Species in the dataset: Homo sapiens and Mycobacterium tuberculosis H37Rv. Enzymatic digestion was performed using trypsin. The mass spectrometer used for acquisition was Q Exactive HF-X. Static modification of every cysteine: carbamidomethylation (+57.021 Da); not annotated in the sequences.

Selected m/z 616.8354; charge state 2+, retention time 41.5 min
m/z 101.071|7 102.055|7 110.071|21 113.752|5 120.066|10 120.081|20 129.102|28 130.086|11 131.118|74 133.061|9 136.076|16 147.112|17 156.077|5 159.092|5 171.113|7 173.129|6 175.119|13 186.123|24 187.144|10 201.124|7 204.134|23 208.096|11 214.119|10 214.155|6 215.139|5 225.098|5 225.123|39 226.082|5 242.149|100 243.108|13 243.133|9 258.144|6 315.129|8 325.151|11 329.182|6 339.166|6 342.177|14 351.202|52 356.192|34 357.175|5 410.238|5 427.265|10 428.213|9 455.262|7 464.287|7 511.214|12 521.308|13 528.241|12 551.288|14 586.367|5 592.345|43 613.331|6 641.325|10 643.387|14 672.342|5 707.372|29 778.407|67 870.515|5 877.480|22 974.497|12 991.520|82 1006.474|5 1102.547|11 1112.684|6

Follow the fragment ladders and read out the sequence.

Given a precursor m/z of 616.8354 and a charge of 2+, the neutral mass equals 1231.656 Da.

y ions: C-terminus first, starting mass water plus a proton (19.018):
y1 147.112: +128.094 = K
y2 204.134: +57.022 = G
y3 351.202: +147.068 = F
y4 464.287: +113.085 = L/I
y5 521.308: +57.021 = G
y6 592.345: +71.037 = A
y7 707.372: +115.027 = D
y8 778.407: +71.035 = A
y9 877.480: +99.073 = V
y10 991.520: +114.040 = N
Subtract the last y ion from the whole peptide (MH+): 241.14 = a gap, perhaps L/I + Q

Beginning at a proton (1.007), read the b ions from the N-terminus:
b2 242.149: +241.142 = a gap, perhaps L/I + Q
b3 356.192: +114.043 = N
b4 455.262: +99.070 = V
b? 641.325: +186.063 = a gap, perhaps W, or A + D, or E + G

From these steps alone: <gap 241.142>NVADAGLFGK. Each L may be isoleucine.

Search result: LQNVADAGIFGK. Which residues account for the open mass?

LQ weighs 241.143, for the gap of 241.142.
Its calculated mass is 1231.656 Da, and the precursor gives 1231.656.

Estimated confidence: near certain, 99%
Marked peaks:
  101.071 immonium Q
  120.081 immonium F
  129.102 y1-H2O
  130.086 y1-NH3
  147.112 y1
  171.113 VA internal
  186.123 y2-H2O
  204.134 y2
  214.119 NV internal
  214.155 a2
  225.123 b2-NH3
  242.149 b2
  243.108 QN internal
  315.129 ADAG internal
  339.166 b3-NH3
  342.177 QNV internal
  351.202 y3
  356.192 b3
  357.175 VADA internal
  427.265 a4
  455.262 b4
  464.287 y4
  521.308 y5
  551.288 y11-H2O²⁺
  592.345 y6
  613.331 a6
  641.325 b6
  707.372 y7
  778.407 y8
  877.480 y9
  974.497 y10-NH3
  991.520 y10
  1102.547 y11-NH3